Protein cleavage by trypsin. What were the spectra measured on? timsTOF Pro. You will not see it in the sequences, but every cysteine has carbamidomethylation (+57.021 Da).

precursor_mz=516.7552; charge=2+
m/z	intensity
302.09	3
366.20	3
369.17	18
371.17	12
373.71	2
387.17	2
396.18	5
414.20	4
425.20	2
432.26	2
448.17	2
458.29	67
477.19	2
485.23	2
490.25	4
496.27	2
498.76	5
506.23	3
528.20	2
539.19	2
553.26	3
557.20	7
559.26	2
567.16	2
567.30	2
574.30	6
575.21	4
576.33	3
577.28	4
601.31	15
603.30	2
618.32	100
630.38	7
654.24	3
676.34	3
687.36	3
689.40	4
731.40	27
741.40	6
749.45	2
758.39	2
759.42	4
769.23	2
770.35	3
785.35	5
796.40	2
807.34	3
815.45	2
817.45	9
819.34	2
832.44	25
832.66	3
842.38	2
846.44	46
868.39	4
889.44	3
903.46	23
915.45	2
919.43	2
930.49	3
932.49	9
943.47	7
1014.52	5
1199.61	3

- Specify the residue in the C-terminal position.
  Lysine, symbol K.

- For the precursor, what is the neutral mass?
  1031.496 Da, found by subtracting 1.00728 from the m/z and multiplying the difference by 2.

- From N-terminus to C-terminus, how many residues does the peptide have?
  The peptide is 9 residues long.

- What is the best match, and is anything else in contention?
  EGDICPITK
Certainty: firm, 99%
Also possible: -

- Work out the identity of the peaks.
  302.09 -> b_3 | 371.17 -> int. ICP | 458.29 -> y_4 | 557.20 -> b_5-H2O | 575.21 -> b_5 | 601.31 -> y_5-NH3 | 618.32 -> y_5 | 654.24 -> b_6-H2O | 731.40 -> y_6 | 785.35 -> b_7 | 846.44 -> y_7 | 868.39 -> b_8-H2O | 903.46 -> y_8